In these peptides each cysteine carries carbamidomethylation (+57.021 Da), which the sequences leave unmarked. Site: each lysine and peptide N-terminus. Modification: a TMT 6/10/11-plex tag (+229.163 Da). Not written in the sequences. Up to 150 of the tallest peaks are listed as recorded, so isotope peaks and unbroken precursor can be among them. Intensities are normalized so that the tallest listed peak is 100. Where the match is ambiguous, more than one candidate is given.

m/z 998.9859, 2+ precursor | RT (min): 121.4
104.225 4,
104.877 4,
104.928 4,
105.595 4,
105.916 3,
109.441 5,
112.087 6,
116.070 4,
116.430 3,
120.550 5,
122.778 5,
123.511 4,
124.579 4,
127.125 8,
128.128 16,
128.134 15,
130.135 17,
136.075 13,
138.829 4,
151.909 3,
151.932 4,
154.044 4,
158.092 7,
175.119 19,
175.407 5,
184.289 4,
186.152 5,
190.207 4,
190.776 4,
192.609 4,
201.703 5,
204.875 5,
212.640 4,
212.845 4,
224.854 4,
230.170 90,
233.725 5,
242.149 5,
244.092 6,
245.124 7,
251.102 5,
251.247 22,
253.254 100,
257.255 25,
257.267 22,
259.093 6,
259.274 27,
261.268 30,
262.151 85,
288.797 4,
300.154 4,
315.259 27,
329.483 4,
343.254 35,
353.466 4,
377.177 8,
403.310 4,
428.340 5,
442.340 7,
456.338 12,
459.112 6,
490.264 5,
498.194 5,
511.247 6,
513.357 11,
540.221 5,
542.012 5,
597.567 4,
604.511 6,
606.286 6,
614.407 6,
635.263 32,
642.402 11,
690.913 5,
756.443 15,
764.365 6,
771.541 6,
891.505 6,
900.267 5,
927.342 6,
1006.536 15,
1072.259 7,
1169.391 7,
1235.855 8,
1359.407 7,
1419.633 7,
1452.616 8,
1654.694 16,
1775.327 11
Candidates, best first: {"ILGENYSLQDEEDSR": "99%"}
Theoretical neutral mass: 1995.9588 Da; Bonds covered: 10 of 14; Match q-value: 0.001; Protein's organism: Mytilus galloprovincialis
Fragment annotation: immonium R-NH3 = 112.087; reporter ion = 127.125; reporter ion = 128.128; reporter ion = 128.134; reporter ion = 130.135; immonium Y = 136.075; y1-NH3+ = 158.092; y1+ = 175.119; cleaved tag = 230.170; y2-NH3+ = 245.124; y2+ = 262.151; int. LGE = 300.154; a1+ = 315.259; b1+ = 343.254; y3+ = 377.177; a2+ = 428.340; b2+ = 456.338; b3+ = 513.357; a4+ = 614.407; y5+ = 635.263; b4+ = 642.402; b5+ = 756.443; b7+ = 1006.536

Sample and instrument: Taxon: Mytilus galloprovincialis. Sample conditions: material: oocytes; multiplexed conditions: seawater control, DMSO 1.5 M, ethylene glycol 1.5 M, each cryoprotectant with flash freezing or monitored slow freezing; fraction: 1. Proteins were subjected to digestion with trypsin. What were the spectra measured on? LTQ Orbitrap Elite.